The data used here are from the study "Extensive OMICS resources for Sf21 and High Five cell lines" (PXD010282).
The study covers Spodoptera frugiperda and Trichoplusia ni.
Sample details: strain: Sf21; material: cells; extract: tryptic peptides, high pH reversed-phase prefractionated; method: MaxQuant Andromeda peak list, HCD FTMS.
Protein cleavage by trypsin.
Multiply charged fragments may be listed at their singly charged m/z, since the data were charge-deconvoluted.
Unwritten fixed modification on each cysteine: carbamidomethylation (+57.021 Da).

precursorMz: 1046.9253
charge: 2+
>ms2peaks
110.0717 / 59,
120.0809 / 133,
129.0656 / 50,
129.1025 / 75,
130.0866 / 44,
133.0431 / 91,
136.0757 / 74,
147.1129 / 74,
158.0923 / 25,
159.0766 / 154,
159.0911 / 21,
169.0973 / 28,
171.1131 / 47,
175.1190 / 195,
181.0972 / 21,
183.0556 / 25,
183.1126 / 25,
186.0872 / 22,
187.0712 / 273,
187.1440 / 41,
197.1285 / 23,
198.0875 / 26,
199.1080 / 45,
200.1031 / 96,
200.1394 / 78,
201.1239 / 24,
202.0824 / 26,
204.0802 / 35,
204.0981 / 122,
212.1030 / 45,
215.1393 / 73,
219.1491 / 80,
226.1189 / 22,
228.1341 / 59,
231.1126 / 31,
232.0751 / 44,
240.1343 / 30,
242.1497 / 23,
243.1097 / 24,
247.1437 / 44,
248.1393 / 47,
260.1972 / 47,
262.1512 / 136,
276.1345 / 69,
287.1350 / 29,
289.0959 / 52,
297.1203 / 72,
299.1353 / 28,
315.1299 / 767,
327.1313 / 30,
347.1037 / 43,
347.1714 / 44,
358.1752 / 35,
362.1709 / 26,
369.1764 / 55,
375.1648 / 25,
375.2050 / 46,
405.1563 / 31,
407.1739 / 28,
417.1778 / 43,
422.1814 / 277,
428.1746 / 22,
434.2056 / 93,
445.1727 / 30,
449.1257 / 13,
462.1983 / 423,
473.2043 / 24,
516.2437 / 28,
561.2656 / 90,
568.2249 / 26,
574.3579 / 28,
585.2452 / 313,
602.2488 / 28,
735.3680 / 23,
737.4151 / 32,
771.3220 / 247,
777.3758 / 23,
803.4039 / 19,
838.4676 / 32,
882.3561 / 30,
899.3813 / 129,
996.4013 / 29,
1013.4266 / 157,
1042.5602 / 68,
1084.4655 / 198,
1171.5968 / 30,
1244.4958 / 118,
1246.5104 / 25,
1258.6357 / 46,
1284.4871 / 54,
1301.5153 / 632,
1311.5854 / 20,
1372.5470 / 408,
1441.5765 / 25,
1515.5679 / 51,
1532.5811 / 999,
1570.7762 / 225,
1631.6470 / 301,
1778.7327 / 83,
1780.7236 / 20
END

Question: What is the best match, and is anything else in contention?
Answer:
  DAQFVCAGCANQWYCSR (99%)

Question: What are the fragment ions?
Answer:
* 120.08 = imm F
* 129.07 = internal AG
* 133.04 = imm C(cam)
* 136.08 = imm Y
* 158.09 = y1-NH3
* 159.08 = a2
* 159.09 = imm W
* 175.12 = y1
* 186.09 = internal AN
* 187.07 = b2
* 200.10 = internal AQ
* 204.08 = internal CA-CO
* 219.15 = internal FV-CO
* 232.08 = internal CA
* 243.11 = internal NQ
* 247.14 = internal FV
* 248.14 = internal QF-CO
* 262.15 = y2
* 276.13 = internal QF
* 287.14 = a3
* 289.10 = internal CAG
* 297.12 = b3-H2O
* 315.13 = b3
* 347.17 = internal AQF
* 375.21 = internal QFV
* 405.16 = y3-NH3
* 407.17 = internal FVC
* 422.18 = y3
* 434.21 = a4
* 445.17 = b4-NH3
* 449.13 = internal CAGC
* 462.20 = b4
* 561.27 = b5
* 585.25 = y4
* 771.32 = y5
* 882.36 = y6-NH3
* 899.38 = y6
* 996.40 = y7-NH3
* 1013.43 = y7
* 1084.47 = y8
* 1244.50 = y9
* 1284.49 = y10-NH3
* 1301.52 = y10
* 1372.55 = y11
* 1515.57 = y12-NH3
* 1532.58 = y12
* 1631.65 = y13
* 1778.73 = y14

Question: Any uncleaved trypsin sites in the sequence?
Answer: Missed sites: 0.

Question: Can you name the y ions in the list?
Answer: y1, y2, y3, y4, y5, y6, y7, y8, y9, y10, y11, y12, y13 and y14.